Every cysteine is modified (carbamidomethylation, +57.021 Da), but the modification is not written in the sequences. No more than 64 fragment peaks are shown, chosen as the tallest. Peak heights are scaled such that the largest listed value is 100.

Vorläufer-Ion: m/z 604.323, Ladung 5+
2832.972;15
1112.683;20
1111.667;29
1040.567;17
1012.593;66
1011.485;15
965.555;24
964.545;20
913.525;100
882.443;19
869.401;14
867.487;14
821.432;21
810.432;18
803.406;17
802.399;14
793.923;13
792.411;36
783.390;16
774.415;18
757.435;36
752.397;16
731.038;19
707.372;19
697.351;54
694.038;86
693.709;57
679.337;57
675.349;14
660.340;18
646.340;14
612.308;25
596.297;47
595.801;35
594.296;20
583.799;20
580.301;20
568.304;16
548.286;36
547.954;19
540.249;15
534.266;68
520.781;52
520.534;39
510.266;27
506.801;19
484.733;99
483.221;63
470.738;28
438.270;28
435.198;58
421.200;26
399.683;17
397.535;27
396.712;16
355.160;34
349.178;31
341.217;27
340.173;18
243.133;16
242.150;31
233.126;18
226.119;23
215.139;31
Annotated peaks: 226.119 is b2 | 341.217 is y3 | 355.160 is b3 | 438.270 is y4 | 483.221 is b4 | 506.801 is y9^2 | 679.337 is b6-H2O | 693.709 is y18^3 | 694.038 is y18^3 M+1 | 697.351 is b6 | 757.435 is y6 | 774.415 is y20^3 | 810.432 is b7 | 913.525 is y8 | 1012.593 is y9 | 1111.667 is y10
Hits:
1. PQEQLTLEPYERDHAVVVGVYRPPPK | 0.99
Intensity explained: 37%; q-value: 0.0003

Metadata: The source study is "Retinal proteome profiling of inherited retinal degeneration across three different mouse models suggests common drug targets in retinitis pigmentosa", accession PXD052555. The sample under study is from Mus musculus. Conditions of this sample: material: retina; genotype: wild type; health: healthy; time: postnatal day 38; setting: dark rearing to postnatal day 28, then cyclic light rearing for 9 days; sex: male. Enzymatic digestion was performed using trypsin. The measurements used Q Exactive as the mass spectrometer and HCD for fragmentation.